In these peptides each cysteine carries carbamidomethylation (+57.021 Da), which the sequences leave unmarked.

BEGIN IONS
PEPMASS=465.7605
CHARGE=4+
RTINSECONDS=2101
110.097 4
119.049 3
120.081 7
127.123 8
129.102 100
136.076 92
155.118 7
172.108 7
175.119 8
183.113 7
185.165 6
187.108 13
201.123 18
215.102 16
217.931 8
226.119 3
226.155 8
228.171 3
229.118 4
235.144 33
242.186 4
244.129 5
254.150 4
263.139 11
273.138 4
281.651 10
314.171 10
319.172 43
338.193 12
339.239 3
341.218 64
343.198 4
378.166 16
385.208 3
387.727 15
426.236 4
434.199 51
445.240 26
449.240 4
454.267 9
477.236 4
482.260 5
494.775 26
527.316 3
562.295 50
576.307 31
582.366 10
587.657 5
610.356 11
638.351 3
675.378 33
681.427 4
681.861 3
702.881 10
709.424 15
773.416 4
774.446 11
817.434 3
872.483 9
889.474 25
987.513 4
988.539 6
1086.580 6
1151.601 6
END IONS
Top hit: VKDLAT[Dehydrated]VYVDVLKDSGR [85%]
Formula: C83H138N22O26; Bonds covered: 15 of 16; Protein match: Apolipoprotein A-I (APOA1, P02647); Location: 35-51; Organism: Homo sapiens; Precursor neutral mass: 1859.013 Da
Fragment assignments: y1 = 175.119, y3 = 319.172, y4 = 434.199, y5 = 562.295, y5++ = 281.651, y6 = 675.378, y6++ = 338.193, y7 = 774.446, y7++ = 387.727, y8 = 889.474, y8++ = 445.240, y9 = 988.539, y9++ = 494.775, y10 = 1151.601, y10++ = 576.307, y13++ = 702.881, y16+++ = 587.657, b2 = 228.171, b3 = 343.198, b5 = 527.316, b6 = 610.356, b7 = 709.424, b8 = 872.483, b10 = 1086.580, y5-NH3++ = 273.138, a7 = 681.427, T[Dehydrated]V-CO internal = 155.118, T[Dehydrated]V internal = 183.113, VD-CO internal = 187.108, DL-CO internal = 201.123, VD internal = 215.102, DL internal = 229.118, VY-CO internal = 235.144, LK internal = 242.186, KD internal = 244.129, AT[Dehydrated]V internal = 254.150, VY internal = 263.139, VDV internal = 314.171, YVD internal = 378.166, VYVD internal = 477.236, imm Y = 136.076

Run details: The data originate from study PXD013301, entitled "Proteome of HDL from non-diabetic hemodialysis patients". Source species: Homo sapiens. Recorded for this sample: material: HDL from plasma; clinical group: hemodialysis, non-diabetic. The peptides result from digestion with trypsin. Instrument: Q Exactive.